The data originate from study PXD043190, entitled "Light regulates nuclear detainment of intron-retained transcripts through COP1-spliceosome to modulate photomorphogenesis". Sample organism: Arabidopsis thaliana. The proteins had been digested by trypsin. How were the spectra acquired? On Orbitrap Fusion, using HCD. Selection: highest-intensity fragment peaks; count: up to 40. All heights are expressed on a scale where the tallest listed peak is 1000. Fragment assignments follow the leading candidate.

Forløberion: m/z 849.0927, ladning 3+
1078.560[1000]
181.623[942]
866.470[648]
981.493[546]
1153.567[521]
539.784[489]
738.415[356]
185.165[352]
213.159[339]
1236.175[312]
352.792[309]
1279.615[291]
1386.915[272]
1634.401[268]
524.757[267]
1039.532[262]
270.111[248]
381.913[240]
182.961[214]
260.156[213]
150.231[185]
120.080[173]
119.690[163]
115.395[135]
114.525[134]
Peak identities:
mz,ion
1078.56,y10
866.47,y8
981.49,y9
1153.57,b10
539.78,y10++
738.42,y6
185.17,a2
213.16,b2
1279.62,y12
120.08,immonium F
Candidate: IVEFGNHENLISNPDGAYSSLLR
Match probability: 0.90
Modifications: none; Theoretical neutral mass: 2544.2609 Da; Backbone bonds with an ion: 7 of 22; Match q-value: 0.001; Order taken from the database: I1-V2, E3-L10, S12-N13, G16-A17, Y18-R23